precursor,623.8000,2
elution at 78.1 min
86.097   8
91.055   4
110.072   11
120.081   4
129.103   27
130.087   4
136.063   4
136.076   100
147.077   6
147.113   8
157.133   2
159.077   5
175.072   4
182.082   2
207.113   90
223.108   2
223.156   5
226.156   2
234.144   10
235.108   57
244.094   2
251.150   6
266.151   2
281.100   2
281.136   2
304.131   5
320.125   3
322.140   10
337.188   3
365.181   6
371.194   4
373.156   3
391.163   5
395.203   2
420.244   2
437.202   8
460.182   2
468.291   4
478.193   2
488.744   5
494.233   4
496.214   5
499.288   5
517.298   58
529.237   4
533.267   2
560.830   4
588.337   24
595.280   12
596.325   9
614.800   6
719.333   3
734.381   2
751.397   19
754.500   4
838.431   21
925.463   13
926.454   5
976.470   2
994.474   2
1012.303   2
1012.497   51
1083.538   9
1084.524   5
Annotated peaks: 129.103 is y1-H2O, 130.087 is y1-NH3, 136.076 is Y immonium, 147.077 is internal SS-CO, 147.113 is y1, 159.077 is internal AS, 175.072 is internal SS, 207.113 is a2, 234.144 is y2, 235.108 is b2, 304.131 is b3-H2O, 322.140 is b3, 371.194 is internal PSVS, 391.163 is b4-H2O, 420.244 is y4, 478.193 is b5-H2O, 499.288 is y5-H2O, 517.298 is y5, 533.267 is y11-H2O++, 588.337 is y6, 614.800 is prec-H2O++, 751.397 is y7, 838.431 is y8, 925.463 is y9, 1012.497 is y10, 1083.538 is y11
Proposed peptide: YASSSYAPSVSK [good, 90%]
Formula: C55H83N13O20; Bonds covered: 10 of 11; Source protein: Dual specificity calcium/calmodulin-dependent 3',5'-cyclic nucleotide phosphodiesterase 1C (PDE1C, Q14123); Position in protein: 667-678; Organism: Homo sapiens

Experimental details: Derived from Homo sapiens. Conditions of this sample: material: glioblastoma cell line cells. Fragmentation type: HCD.